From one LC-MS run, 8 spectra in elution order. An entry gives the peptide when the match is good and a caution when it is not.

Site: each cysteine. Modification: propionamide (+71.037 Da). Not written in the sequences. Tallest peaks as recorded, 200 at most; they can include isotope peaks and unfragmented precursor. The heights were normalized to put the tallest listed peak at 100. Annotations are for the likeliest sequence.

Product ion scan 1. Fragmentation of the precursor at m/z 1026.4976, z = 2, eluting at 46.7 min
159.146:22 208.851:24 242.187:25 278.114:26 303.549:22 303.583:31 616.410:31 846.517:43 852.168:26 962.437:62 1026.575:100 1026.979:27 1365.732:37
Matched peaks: 278.114 -> b(2)+, 616.410 -> y(5)+, 846.517 -> y(7)+, 1365.732 -> y(11)+
Hits:
  YNSGTYNNQYMVLDLKK selected as M+1 90%
Matched intensity: 29% | Order not shown by the fragments: Y1-N2, S3-Y6, N7-Y10, M11-V12, L13-K17

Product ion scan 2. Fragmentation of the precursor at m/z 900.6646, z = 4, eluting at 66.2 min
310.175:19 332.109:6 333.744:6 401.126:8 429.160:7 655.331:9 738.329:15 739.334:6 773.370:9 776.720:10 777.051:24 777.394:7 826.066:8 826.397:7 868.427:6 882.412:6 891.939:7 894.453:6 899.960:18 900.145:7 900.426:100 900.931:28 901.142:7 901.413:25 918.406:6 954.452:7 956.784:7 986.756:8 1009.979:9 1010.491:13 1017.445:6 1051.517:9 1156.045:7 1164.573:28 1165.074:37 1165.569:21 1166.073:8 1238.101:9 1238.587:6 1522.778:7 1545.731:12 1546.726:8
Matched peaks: 310.175 -> y(2)+, 332.109 -> internal DDT, 429.160 -> internal PESD, 655.331 -> internal PESDIL, 738.329 -> y(6)+, 739.334 -> y(6)+ 13C, 773.370 -> y(14)++, 776.720 -> y(21)+++, 777.051 -> y(21)+++ 13C, 954.452 -> b(26)+++, 1051.517 -> y(19)++, 1156.045 -> y(21)-NH3++, 1164.573 -> y(21)++, 1165.074 -> y(21)++ 13C, 1165.569 -> y(21)++ 13C2, 1166.073 -> y(21)++ 13C3, 1238.101 -> y(22)++, 1545.731 -> y(14)+, 1546.726 -> y(14)+ 13C
Hits:
  SIDDTSNFDEFPESDILKPTVATSNHPDTDYK selected as M+1 55%

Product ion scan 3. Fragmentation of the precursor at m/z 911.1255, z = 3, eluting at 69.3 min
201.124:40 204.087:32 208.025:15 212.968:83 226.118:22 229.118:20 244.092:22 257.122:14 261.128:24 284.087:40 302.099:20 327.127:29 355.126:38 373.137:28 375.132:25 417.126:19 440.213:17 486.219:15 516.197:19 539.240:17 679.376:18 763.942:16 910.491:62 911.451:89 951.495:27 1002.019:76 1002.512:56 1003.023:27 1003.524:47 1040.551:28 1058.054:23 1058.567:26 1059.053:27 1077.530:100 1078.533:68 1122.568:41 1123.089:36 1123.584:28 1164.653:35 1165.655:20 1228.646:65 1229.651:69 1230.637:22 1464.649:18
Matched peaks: 244.092 -> internal GDA, 284.087 -> b(3)-H2O+, 302.099 -> b(3)+, 355.126 -> b(4)-H2O+, 373.137 -> b(4)+, 375.132 -> internal CEA, 486.219 -> b(5)+, 763.942 -> y(13)++, 1058.054 -> y(18)++, 1122.568 -> y(19)++, 1164.653 -> y(10)-CH4SO+, 1165.655 -> y(10)-CH4SO+ 13C, 1228.646 -> y(10)+, 1229.651 -> y(10)+ 13C
Hits:
  EGDALELTCEAIGKPQPVM(ox)VTWVR selected as M+2 80%
  EGDALELTCEAIGKPQPVMVTW(ox)VR selected as M+2 5%
Too few site-determining ions to place the modification firmly.

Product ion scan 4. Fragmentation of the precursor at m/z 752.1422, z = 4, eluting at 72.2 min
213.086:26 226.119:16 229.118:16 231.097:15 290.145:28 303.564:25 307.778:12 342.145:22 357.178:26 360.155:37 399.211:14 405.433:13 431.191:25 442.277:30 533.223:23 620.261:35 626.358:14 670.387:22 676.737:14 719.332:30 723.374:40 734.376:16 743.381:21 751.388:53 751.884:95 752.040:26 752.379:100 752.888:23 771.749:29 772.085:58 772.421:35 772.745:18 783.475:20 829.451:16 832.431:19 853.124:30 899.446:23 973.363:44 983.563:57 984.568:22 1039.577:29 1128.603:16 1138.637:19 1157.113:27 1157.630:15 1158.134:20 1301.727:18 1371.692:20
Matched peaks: 213.086 -> b(2)-H2O+, 231.097 -> b(2)+, 360.155 -> b(3)-H2O+, 431.191 -> b(4)-H2O+, 442.277 -> y(4)+, 670.387 -> y(6)+, 772.085 -> y(20)+++, 772.421 -> y(20)+++ 13C, 783.475 -> y(7)+, 829.451 -> y(22)+++, 853.124 -> y(23)+++, 1039.577 -> y(9)+, 1157.630 -> y(20)++, 1158.134 -> y(20)++ 13C, 1301.727 -> y(11)+
Hits:
  ETFAATAPQLHSN(deam)VVHYVQQIVEPLGR 40%
  ETFAATAPQ(deam)LHSNVVHYVQQIVEPLGR 25%
  ETFAATAPQLHSNVVHYVQQIVEPLGR selected as M+1 15%

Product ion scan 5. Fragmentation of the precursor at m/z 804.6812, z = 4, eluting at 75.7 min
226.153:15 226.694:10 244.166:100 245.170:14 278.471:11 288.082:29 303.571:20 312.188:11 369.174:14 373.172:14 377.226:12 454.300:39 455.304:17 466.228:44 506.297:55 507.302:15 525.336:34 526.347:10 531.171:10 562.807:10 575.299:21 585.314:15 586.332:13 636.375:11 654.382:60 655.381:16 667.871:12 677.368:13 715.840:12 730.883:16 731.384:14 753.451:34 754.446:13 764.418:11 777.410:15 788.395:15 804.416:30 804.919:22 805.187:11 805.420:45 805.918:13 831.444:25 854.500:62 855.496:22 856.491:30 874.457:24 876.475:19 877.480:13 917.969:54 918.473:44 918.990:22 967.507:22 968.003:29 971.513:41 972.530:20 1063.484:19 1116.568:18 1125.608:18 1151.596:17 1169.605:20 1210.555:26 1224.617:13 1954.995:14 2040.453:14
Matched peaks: 226.153 -> y(2)-H2O+, 244.166 -> y(2)+, 245.170 -> y(2)+ 13C, 369.174 -> internal PGVD, 377.226 -> y(7)++, 454.300 -> y(4)+, 455.304 -> y(4)+ 13C, 466.228 -> internal PPGVD, 506.297 -> b(4)+, 507.302 -> b(4)+ 13C, 525.336 -> y(5)+, 585.314 -> b(11)++, 586.332 -> b(5)-NH3+, 636.375 -> y(6)-H2O+, 654.382 -> y(6)+, 655.381 -> y(6)+ 13C, 730.883 -> y(14)++, 731.384 -> y(14)++ 13C, 753.451 -> y(7)+, 854.500 -> y(8)+, 855.496 -> y(8)+ 13C, 856.491 -> b(8)+, 874.457 -> y(17)++, 917.969 -> y(18)++, 918.473 -> y(18)++ 13C, 967.507 -> y(19)++, 968.003 -> y(19)++ 13C, 971.513 -> b(9)+, 1116.568 -> b(22)-NH3++, 1151.596 -> b(11)-H2O+, 1169.605 -> b(11)+
Hits:
  KYTLPPGVDPTLVSSSLSPEGTLTVEAPLPK plus a sodium ion in place of a proton (+21.982 Da), site not determined 40%

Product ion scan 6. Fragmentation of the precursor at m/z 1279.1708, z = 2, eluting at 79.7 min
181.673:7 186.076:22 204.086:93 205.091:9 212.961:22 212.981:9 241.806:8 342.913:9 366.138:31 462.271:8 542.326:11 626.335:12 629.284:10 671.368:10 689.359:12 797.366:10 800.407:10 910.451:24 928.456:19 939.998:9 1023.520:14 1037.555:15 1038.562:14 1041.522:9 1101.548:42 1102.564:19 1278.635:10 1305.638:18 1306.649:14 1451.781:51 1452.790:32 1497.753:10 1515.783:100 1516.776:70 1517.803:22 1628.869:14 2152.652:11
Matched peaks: 542.326 -> b(5)+, 671.368 -> b(6)+, 689.359 -> y(6)+, 800.407 -> b(7)+, 910.451 -> b(8)-H2O+, 928.456 -> b(8)+, 1023.520 -> b(9)-H2O+, 1037.555 -> y(10)-CH4SO+, 1038.562 -> y(10)-CH4SO+ 13C, 1101.548 -> y(10)+, 1305.638 -> y(12)+, 1306.649 -> y(12)+ 13C, 1451.781 -> y(14)-CH4SO+, 1452.790 -> y(14)-CH4SO+ 13C, 1497.753 -> y(14)-H2O+, 1515.783 -> y(14)+, 1516.776 -> y(14)+ 13C, 1628.869 -> y(15)+
Hits:
  LSVLEEEQLPLGFPSIDM(ox)GPQLK selected as M+1 90%
Matched intensity: 59% | Order not shown by the fragments: L1-E5, P10-L11, G12-F13, P14-D17, M18-K23

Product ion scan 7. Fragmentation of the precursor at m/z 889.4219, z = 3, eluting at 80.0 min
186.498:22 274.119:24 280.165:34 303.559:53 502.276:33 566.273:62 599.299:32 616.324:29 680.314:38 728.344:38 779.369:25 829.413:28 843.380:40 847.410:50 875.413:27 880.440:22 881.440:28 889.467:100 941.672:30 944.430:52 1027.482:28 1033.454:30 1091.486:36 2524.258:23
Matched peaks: 502.276 -> y(4)-CH4SO+, 566.273 -> y(4)+, 599.299 -> internal PSTIAE, 680.314 -> y(5)+, 829.413 -> b(8)-H2O+, 843.380 -> y(6)+, 847.410 -> b(8)+, 944.430 -> y(7)+, 1091.486 -> y(8)+
Hits:
  YSIGEPTVPSTIAEEFTYNPFM(ox)R selected as M+1 90%
Matched intensity: 42% | Order not shown by the fragments: Y1-V8, P9-E15, P20-R23

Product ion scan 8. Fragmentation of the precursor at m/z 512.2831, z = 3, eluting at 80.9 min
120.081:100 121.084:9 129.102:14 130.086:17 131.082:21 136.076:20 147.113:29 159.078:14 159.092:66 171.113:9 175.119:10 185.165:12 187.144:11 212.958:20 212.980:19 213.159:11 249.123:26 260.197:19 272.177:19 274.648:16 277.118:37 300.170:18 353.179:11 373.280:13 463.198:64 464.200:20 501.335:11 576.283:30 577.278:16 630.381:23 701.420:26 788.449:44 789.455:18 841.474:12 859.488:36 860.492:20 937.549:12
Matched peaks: 120.081 -> Imm-F, 121.084 -> Imm-F 13C, 129.102 -> y(1)-H2O+, 130.086 -> y(1)-NH3+, 131.082 -> internal AS-CO, 147.113 -> y(1)+, 159.078 -> internal AS, 159.092 -> Imm-W, 171.113 -> internal VA, 185.165 -> internal LV-CO, 187.144 -> y(3)++, 213.159 -> internal LV, 249.123 -> a(2)+, 260.197 -> y(2)+, 272.177 -> internal WL-CO, 277.118 -> b(2)+, 300.170 -> internal WL, 373.280 -> y(3)+, 463.198 -> b(3)+, 464.200 -> b(3)+ 13C, 501.335 -> y(4)+, 576.283 -> b(4)+, 630.381 -> y(5)+, 701.420 -> y(6)+, 788.449 -> y(7)+, 789.455 -> y(7)+ 13C, 841.474 -> y(8)-H2O+, 859.488 -> y(8)+, 860.492 -> y(8)+ 13C
Hits:
  FEWLVASAEQLLK selected as M+1 99%
Matched intensity: 86% | Order not shown by the fragments: F1-E2

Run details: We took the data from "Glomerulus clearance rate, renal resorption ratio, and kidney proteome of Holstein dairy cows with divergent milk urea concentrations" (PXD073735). The sample derives from Bos taurus. The sample: strain: German Holstein; material: kidney cortex and medulla; medium: total mixed ration, 15% crude protein. The protein sample was treated with trypsin for digestion. Measured on Q Exactive HF.